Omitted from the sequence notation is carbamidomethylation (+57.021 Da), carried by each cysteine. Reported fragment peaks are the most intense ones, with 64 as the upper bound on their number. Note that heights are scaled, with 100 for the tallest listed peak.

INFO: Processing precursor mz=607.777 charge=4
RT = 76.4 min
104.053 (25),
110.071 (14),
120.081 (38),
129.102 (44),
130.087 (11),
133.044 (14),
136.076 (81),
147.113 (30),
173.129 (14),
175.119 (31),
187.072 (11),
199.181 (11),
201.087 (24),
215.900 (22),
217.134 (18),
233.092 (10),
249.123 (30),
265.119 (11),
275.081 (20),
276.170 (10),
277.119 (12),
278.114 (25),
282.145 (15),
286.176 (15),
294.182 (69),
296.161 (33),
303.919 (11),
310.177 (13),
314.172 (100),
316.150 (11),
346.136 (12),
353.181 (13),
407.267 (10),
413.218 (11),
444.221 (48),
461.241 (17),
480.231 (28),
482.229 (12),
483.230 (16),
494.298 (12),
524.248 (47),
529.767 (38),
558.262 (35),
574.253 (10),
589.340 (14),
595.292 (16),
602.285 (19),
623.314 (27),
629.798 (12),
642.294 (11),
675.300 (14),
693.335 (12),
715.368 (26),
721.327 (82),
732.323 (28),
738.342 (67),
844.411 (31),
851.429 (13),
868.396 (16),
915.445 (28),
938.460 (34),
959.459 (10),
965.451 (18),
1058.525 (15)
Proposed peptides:
#1 KLHNSYTDVMCNPFYNPGDR: 0.99
Calculated mass: 2427.0736 Da
Matched intensity: 38%
Backbone bonds with an ion: 11 of 19
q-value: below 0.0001
Protein: Trafficking protein particle complex subunit 2-like protein (Trappc2l, Q9JME7)
Organism: Mus musculus
Observed mass: 2427.079 Da
Residues the ladder does not order: K1-T7, P17-D19
Annotation: 721.327 (y6), 136.076 (Imm-Y), 444.221 (y4), 529.767 (b9²⁺), 120.081 (Imm-F), 558.262 (y5), 175.119 (y1), 732.323 (b12²⁺), 480.231 (b8²⁺), 104.053 (Imm-M), 965.451 (y8), 868.396 (y7), 483.230 (y8²⁺), 595.292 (b10²⁺), 1058.525 (b9), 282.145 (b7³⁺), 675.300 (b11²⁺), 110.071 (Imm-H), 133.044 (Imm-C(cam)), 316.150 (internal TDV), 959.459 (b8)
Looks chimeric with: EGLAELYEYK (2+, m/z 607.80): 147.113 (y1), 187.072 (b2), 310.177 (y2), 602.285 (y4), 715.368 (y5), 844.411 (y6), 915.445 (y7)

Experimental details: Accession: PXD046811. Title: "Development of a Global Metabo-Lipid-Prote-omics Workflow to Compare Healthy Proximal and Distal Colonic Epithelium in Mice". The sample originates from Mus musculus. Recorded for this sample: genotype: wild type; health: healthy. Peptides were produced with trypsin as the protease. Instrument used: Q Exactive HF-X. Fragmentation used: HCD.